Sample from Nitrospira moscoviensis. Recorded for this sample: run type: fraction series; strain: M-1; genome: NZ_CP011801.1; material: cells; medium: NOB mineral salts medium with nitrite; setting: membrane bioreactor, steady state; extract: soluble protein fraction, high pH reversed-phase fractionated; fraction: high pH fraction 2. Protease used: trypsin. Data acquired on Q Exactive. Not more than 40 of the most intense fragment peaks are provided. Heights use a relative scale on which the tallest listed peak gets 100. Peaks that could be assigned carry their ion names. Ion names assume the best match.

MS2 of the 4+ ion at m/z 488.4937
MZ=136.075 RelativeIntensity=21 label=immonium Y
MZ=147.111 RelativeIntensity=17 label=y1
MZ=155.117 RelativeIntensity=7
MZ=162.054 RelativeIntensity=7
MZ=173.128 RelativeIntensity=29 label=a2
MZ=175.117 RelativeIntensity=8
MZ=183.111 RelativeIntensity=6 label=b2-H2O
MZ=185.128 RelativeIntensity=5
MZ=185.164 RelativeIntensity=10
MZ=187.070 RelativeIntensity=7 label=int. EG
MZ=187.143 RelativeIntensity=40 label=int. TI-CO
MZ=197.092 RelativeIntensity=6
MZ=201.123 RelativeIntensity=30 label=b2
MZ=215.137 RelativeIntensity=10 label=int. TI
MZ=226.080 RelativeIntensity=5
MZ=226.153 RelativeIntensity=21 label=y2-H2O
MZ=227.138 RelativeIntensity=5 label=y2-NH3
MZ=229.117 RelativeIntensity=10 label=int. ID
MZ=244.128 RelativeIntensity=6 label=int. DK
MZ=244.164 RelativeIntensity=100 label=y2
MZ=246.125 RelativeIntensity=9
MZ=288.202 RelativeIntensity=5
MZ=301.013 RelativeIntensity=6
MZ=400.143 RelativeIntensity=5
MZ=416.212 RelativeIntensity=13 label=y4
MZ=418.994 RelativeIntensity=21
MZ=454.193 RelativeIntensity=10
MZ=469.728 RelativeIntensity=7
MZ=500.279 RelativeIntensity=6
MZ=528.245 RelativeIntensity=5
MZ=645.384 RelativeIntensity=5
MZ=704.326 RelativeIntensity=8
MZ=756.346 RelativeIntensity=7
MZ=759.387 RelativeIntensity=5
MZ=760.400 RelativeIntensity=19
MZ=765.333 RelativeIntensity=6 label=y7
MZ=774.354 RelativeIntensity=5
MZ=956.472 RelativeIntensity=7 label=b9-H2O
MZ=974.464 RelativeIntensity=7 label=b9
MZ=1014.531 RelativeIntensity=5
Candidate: VTIDKDNSTIVEGYGDPK 90%
Calculated monoisotopic mass: 1949.9582 Da; Error: -6.4 ppm; Backbone bonds with an ion: 6 of 17; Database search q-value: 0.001; Protein: Chaperonin GroEL (groEL, A0A0K2G9S5); Residues: 322-339; Protein's organism: Nitrospira moscoviensis; Precursor neutral mass: 1949.946 Da